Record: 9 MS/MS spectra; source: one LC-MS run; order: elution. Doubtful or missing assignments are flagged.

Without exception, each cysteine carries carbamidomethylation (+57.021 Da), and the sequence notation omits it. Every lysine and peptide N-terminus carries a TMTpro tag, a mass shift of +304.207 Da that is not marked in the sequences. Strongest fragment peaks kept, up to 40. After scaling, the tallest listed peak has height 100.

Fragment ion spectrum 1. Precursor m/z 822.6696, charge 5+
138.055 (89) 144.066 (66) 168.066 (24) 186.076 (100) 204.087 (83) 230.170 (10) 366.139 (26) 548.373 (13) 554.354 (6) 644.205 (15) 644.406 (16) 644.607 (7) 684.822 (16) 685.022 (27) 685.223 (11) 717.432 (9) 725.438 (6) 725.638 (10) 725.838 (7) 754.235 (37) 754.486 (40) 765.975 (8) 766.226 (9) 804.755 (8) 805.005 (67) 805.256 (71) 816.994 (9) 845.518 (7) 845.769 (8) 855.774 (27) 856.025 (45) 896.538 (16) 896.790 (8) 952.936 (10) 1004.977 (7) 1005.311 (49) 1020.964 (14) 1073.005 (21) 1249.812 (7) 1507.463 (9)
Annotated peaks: nothing assigned
ID: no peptide assigned

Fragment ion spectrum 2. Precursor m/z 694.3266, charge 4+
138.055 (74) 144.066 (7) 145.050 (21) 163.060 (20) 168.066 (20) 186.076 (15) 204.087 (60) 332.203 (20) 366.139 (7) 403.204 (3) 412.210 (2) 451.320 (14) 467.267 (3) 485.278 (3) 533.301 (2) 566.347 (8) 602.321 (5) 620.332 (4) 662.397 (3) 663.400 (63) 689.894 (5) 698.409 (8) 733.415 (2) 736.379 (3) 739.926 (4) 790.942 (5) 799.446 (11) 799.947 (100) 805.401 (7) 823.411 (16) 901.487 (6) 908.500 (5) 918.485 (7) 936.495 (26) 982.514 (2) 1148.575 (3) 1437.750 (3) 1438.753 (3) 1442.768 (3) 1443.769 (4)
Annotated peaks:
| m/z | ion |
|---|---|
| 138.055 | HexNAc fragment |
| 144.066 | HexNAc fragment |
| 168.066 | HexNAc-2H2O |
| 186.076 | HexNAc-H2O |
| 204.087 | HexNAc |
| 332.203 | y3++ |
| 366.139 | HexHexNAc |
| 451.320 | y1 |
| 533.301 | b2 |
| 566.347 | y2 |
| 602.321 | b3-H2O |
| 620.332 | b3 |
| 663.400 | y3 |
| 698.409 | Y0++ |
| 733.415 | b4 |
| 799.947 | Y1++ |
| 901.487 | Y2++ |
| 982.514 | Y3++ |
ID: N(+1378.48)NSIPDK
Confidence in the match: good
Alternative assignments: none
Mods: an N-glycan of composition HexNAc2Hex6 on N1

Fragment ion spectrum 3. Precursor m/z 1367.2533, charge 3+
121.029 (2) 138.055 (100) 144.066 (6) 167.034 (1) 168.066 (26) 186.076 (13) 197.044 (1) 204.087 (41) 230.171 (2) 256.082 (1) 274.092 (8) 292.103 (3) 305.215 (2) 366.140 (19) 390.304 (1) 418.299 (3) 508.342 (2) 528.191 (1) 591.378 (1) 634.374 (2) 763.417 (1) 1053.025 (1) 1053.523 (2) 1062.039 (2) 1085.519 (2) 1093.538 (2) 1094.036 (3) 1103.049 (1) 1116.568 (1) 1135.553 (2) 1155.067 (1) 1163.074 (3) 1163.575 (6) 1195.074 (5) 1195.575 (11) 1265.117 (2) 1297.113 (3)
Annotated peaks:
| m/z | ion |
|---|---|
| 138.055 | HexNAc fragment |
| 144.066 | HexNAc fragment |
| 168.066 | HexNAc-2H2O |
| 186.076 | HexNAc-H2O |
| 204.087 | HexNAc |
| 274.092 | NeuAc-H2O |
| 292.103 | NeuAc |
| 305.215 | intact tag |
| 366.140 | HexHexNAc |
| 390.304 | a1 |
| 418.299 | b1 |
| 508.342 | y2 |
| 528.191 | Hex2HexNAc |
| 591.378 | y3-CH4SO |
| 634.374 | b3 |
| 763.417 | b4 |
| 1093.538 | Y0++ |
| 1094.036 | Y0++ isotope |
| 1116.568 | y7-CH4SO |
| 1195.074 | Y1++ |
| 1195.575 | Y1++ isotope |
ID: ISEEN(+1913.68)ETTCYM(+15.99)GK
Confidence in the match: good
Alternative assignments: none
Mods: an N-glycan of composition HexNAc4Hex5NeuAc1 on N5 and oxidation on M11

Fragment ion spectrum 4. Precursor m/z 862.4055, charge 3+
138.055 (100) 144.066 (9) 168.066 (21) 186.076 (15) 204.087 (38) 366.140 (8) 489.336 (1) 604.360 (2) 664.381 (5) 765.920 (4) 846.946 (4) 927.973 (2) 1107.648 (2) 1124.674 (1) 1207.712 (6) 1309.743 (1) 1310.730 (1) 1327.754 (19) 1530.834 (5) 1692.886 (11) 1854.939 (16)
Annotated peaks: nothing assigned
ID: unassigned

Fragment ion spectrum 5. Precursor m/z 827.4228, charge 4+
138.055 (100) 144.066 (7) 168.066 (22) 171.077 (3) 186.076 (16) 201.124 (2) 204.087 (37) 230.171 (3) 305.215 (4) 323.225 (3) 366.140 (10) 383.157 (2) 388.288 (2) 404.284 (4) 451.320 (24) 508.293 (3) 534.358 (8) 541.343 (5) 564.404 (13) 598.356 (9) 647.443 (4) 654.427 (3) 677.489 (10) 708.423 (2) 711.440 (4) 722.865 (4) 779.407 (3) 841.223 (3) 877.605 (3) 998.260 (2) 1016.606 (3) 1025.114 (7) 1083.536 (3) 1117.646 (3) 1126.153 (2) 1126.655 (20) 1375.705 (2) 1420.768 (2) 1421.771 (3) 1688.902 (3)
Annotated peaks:
| m/z | ion |
|---|---|
| 138.055 | HexNAc fragment |
| 144.066 | HexNAc fragment |
| 168.066 | HexNAc-2H2O |
| 186.076 | HexNAc-H2O |
| 201.124 | int(SI) |
| 204.087 | HexNAc |
| 305.215 | intact tag |
| 366.140 | HexHexNAc |
| 404.284 | b1 |
| 451.320 | y1 |
| 541.343 | b2 |
| 564.404 | y2 |
| 654.427 | b3 |
| 677.489 | y3 |
| 877.605 | y5 |
| 1025.114 | Y0++ |
| 1126.655 | Y1++ |
ID: VHIN(+1257.45)TTSDSILLK
Confidence in the match: good
Alternative assignments: none
Mods: an N-glycan of composition HexNAc3Hex4 on N4

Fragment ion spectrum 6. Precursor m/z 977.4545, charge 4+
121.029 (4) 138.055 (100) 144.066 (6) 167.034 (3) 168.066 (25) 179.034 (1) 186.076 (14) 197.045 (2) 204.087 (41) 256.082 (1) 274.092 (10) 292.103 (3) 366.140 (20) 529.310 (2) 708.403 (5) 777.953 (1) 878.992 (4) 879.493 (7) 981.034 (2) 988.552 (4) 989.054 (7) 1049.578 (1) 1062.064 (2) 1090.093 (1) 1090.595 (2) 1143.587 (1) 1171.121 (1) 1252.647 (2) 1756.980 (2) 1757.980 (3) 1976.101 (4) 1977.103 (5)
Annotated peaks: nothing assigned
ID: no confident match

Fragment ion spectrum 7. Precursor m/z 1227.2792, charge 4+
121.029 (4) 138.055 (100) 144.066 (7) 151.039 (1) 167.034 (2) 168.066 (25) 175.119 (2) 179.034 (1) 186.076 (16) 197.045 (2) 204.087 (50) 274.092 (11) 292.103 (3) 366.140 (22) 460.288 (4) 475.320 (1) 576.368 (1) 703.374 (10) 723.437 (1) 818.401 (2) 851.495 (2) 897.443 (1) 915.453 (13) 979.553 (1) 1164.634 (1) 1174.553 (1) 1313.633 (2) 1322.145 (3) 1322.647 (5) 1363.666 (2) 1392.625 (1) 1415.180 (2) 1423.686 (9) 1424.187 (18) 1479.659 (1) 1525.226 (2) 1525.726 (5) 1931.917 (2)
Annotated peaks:
| m/z | ion |
|---|---|
| 138.055 | HexNAc fragment |
| 144.066 | HexNAc fragment |
| 168.066 | HexNAc-2H2O |
| 175.119 | y1 |
| 186.076 | HexNAc-H2O |
| 204.087 | HexNAc |
| 274.092 | NeuAc-H2O |
| 292.103 | NeuAc |
| 366.140 | HexHexNAc |
| 460.288 | y4 |
| 475.320 | b2 |
| 576.368 | b3 |
| 703.374 | y6 |
| 723.437 | b4 |
| 818.401 | y7 |
| 851.495 | b5 |
| 897.443 | y8-H2O |
| 915.453 | y8 |
| 979.553 | b6 |
| 1164.634 | b8 |
| 1174.553 | y10 |
| 1322.145 | Y0++ |
| 1322.647 | Y0++ isotope |
| 1392.625 | y12 |
| 1423.686 | Y1++ |
| 1424.187 | Y1++ isotope |
| 1479.659 | y13 |
| 1525.226 | Y2++ |
| 1525.726 | Y2++ isotope |
ID: GLTFQQNASSMCVPDQDTAIR carrying about 2263 Da of N-glycan of unsettled composition
Confidence in the match: good
Alternative assignments: none

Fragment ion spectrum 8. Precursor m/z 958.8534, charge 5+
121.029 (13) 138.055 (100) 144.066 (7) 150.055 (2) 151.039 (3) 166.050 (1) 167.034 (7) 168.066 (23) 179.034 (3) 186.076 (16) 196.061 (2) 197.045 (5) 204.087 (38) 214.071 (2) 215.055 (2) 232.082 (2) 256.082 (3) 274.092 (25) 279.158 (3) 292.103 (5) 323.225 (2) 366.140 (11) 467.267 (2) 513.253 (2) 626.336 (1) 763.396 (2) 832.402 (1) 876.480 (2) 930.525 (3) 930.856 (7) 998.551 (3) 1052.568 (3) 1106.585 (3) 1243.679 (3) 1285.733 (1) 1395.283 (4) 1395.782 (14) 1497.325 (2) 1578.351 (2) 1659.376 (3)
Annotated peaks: nothing assigned
ID: not identified

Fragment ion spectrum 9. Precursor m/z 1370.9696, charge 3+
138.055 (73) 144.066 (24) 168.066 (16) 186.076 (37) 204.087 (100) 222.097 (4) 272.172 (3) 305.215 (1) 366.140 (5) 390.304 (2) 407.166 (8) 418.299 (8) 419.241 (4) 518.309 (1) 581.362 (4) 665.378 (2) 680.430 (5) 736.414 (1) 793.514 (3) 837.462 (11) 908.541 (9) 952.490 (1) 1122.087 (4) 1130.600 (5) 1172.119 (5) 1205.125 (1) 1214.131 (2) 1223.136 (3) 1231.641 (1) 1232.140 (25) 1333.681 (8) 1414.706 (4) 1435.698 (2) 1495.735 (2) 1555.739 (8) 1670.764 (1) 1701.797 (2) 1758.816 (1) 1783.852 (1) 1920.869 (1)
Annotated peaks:
| m/z | ion |
|---|---|
| 138.055 | HexNAc fragment |
| 144.066 | HexNAc fragment |
| 168.066 | HexNAc-2H2O |
| 186.076 | HexNAc-H2O |
| 204.087 | HexNAc |
| 272.172 | y2 |
| 305.215 | intact tag |
| 366.140 | HexHexNAc |
| 390.304 | a1 |
| 418.299 | b1 |
| 419.241 | y3 |
| 518.309 | y4 |
| 581.362 | b2 |
| 665.378 | y5 |
| 680.430 | b3 |
| 736.414 | y6 |
| 793.514 | b4 |
| 837.462 | y7 |
| 908.541 | b5 |
| 952.490 | y8 |
| 1130.600 | Y0++ |
| 1232.140 | Y1++ |
| 1333.681 | Y2++ |
| 1414.706 | Y3++ |
| 1495.735 | Y4++ |
ID: IYVLDGTQNDTAFVFPR with an N-glycan of about 1851 Da, composition not settled
Confidence in the match: good
Alternative assignments: none

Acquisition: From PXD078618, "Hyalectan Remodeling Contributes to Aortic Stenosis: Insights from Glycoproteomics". The sample is from Homo sapiens. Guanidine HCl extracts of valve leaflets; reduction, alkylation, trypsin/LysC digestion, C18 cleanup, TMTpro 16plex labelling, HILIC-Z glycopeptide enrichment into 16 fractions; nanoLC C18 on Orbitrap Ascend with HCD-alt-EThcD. Proteins were digested with trypsin. MS instrument: Orbitrap Ascend | fragmentation: HCD.